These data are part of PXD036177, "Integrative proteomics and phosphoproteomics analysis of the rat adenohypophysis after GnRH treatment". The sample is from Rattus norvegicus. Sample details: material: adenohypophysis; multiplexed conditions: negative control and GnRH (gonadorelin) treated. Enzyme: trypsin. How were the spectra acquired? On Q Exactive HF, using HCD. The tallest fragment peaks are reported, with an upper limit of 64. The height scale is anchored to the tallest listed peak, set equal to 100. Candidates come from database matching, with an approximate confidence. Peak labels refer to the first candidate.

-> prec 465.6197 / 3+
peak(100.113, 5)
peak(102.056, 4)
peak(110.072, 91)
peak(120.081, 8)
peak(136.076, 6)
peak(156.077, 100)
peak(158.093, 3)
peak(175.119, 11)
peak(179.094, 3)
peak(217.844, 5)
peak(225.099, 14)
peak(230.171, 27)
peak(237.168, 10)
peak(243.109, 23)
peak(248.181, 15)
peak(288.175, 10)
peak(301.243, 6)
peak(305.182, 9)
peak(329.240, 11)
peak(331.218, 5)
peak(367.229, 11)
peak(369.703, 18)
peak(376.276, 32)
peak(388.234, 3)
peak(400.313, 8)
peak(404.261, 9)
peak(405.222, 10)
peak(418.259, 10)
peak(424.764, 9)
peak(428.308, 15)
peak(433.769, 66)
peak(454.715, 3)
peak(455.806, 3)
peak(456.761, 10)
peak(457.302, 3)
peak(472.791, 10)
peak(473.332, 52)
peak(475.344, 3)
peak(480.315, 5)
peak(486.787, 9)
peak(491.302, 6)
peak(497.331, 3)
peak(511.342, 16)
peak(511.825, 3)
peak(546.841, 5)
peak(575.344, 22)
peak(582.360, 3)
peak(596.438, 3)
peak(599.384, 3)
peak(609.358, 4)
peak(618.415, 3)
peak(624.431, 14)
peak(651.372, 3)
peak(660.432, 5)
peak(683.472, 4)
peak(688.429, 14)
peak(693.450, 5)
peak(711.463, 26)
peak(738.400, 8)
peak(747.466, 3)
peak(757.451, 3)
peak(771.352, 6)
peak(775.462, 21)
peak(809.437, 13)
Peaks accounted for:
- 110.072: H immonium
- 473.332: y2
- 376.276: y1
- 230.171: intact tag
- 369.703: b4 2+
- 809.437: b5
- 367.229: b1
- 237.168: y2 2+
- 405.222: b5 2+
- 305.182: b3 2+
- 738.400: b4
- 480.315: b2
- 102.056: E immonium
- 609.358: b3
Putative IDs:
* [TMT6plex]-HIEEALPK[TMT6plex], confident, 99%
Elemental formula: C58[13C]8H109N13[15N]2O17; Calculated mass: 1393.8335 Da; Error: +2.7 ppm; Share of listed intensity explained: 35%; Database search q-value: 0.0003; Protein: Interferon-induced protein with tetratricopeptide repeats 1B-like (Ifit1bl, A0ABK0L9D4); Location: 251-258; Neutral mass: 1393.837 Da; Residues the ladder does not order: none